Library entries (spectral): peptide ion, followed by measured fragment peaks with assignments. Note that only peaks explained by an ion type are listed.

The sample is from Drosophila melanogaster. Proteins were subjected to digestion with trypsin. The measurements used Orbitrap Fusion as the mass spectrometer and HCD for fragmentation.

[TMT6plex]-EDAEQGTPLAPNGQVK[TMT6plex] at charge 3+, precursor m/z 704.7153
183.149 26 internal-PL-CO
184.108 3 internal-PN-CO
211.144 25 internal-PL
212.103 12 internal-PN
230.170 24 cleaved tag
269.124 13 internal-PNG
282.181 12 internal-PLA
300.130 3 internal-NGQ
359.212 5 b1+
376.275 53 y1+
397.182 8 internal-PNGQ
427.748 4 y6-NH3++
436.263 17 y6++
471.781 5 y7++
474.239 24 b2+
475.343 38 y2+
545.276 32 b3+
586.374 4 y3-NH3+
603.402 10 y3+
643.397 3 y4-NH3+
646.323 9 a4+
660.423 34 y4+
674.318 53 b4+
757.438 6 y5-NH3+
774.382 7 a5+
774.466 21 y5+
784.367 3 b5-H2O+
802.377 32 b5+
841.387 3 b6-H2O+
854.492 13 y6-NH3+
859.398 42 b6+
871.518 100 y6+
932.451 24 a7+
942.435 38 b7-H2O+
942.554 14 y7+
960.445 56 b7+
1055.640 3 y8+
1142.587 6 a9+
1152.692 7 y9+
1170.581 12 b9+
1241.618 6 b10+
Reliability: 0.99

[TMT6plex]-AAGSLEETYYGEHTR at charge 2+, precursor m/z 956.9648
136.076 12 immonium Y
175.119 32 y1+
221.103 6 internal-HT-H2O
230.170 100 cleaved tag
239.113 12 internal-HT
259.139 5 y2-NH3+
267.108 5 internal-EH
273.212 45 a1+
276.166 12 y2+
301.206 69 b1+
324.129 8 internal-GEH
344.249 18 a2+
372.243 35 b2+
396.198 21 y3-NH3+
413.224 46 y3+
429.265 22 b3+
487.193 5 internal-YGEH
488.302 18 a4+
516.297 41 b4+
542.267 5 y4+
582.262 11 y5-NH3+
599.288 16 y5+
601.386 13 a5+
629.381 25 b5+
730.428 9 a6+
745.324 9 y6-NH3+
758.423 37 b6+
762.353 14 y6+
859.471 8 a7+
887.466 35 b7+
908.388 5 y7-NH3+
925.415 15 y7+
947.958 14 parent-H2O++
960.518 5 a8+
970.503 13 b8-H2O+
988.513 29 b8+
1026.462 31 y8+
1123.581 8 a9+
1133.565 8 b9-H2O+
1137.493 5 y9-H2O+
1151.576 17 b9+
1155.504 23 y9+
1284.546 14 y10+
1314.639 8 b10+
1371.660 8 b11+
1397.630 9 y11+
1472.707 5 a12+
1484.661 7 y12+
1500.703 13 b12+
1541.683 17 y13+
1612.719 19 y14+
Reliability: 0.99

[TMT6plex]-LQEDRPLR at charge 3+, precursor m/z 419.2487
157.109 6 y1-H2O+
158.093 18 y1-NH3+
175.120 100 y1+
183.150 22 internal-PL-CO
193.133 17 y3++
211.145 7 internal-PL
230.171 68 cleaved tag
254.162 6 internal-RP
262.670 16 y4-NH3++
271.182 85 y4++
272.136 6 internal-DR
288.204 21 y2+
315.261 19 a1+
320.184 4 y5-NH3++
328.697 48 y5++
343.256 65 b1+
367.247 9 y3-H2O+
368.231 20 y3-NH3+
385.258 98 y3+
427.735 4 b5-NH3++
436.248 13 b5++
443.321 7 a2+
457.249 6 y7++
471.316 37 b2+
524.334 11 y4-NH3+
541.361 4 y4+
572.365 10 a3+
583.333 3 b3-NH3+
600.360 13 b3+
639.363 9 y5-NH3+
715.388 13 b4+
768.406 7 y6-NH3+
896.466 5 y7-NH3+
Reliability: 0.99

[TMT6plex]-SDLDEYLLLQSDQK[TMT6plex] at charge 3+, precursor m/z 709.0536
136.076 56 immonium Y
199.180 6 internal-LL-CO
227.175 3 internal-LL
230.170 44 cleaved tag
242.150 4 internal-LQ
376.275 42 y1+
408.724 6 y5-H2O++
432.229 12 b2+
486.323 3 y2-H2O+
487.307 16 y2-NH3+
504.334 44 y2+
545.313 8 b3+
619.361 21 y3+
660.341 32 b4+
688.382 3 y4-H2O+
706.392 46 y4+
761.387 8 a5+
789.382 100 b5+
816.441 7 y5-H2O+
817.423 14 y5-NH3+
834.451 25 y5+
924.451 17 a6+
947.535 13 y6+
952.445 96 b6+
1037.535 7 a7+
1060.617 4 y7+
1065.529 47 b7+
1178.612 12 b8+
Reliability: 0.99

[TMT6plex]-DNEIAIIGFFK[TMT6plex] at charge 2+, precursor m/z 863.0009
120.081 5 immonium F
230.170 56 cleaved tag
244.092 2 internal-NE
345.196 24 b1+
357.176 2 internal-NEI
376.275 36 y1+
428.212 3 internal-NEIA
431.244 6 a2+
459.239 13 b2+
523.343 32 y2+
560.287 32 a3+
571.255 2 b3-NH3+
588.281 79 b3+
670.411 16 y3+
673.371 18 a4+
701.365 51 b4+
727.433 61 y4+
744.408 9 a5+
755.371 3 b5-NH3+
772.402 100 b5+
840.517 44 y5+
853.996 3 parent-H2O++
854.492 9 parent-NH3++
857.491 8 a6+
868.461 2 b6-NH3+
885.486 64 b6+
953.600 19 y6+
970.574 2 a7+
998.570 26 b7+
1024.637 30 y7+
1055.590 18 b8+
1137.721 10 y8+
1174.662 4 a9+
1202.660 8 b9+
1266.766 3 y9+
1349.726 2 b10+
1380.803 3 y10+
Reliability: 0.99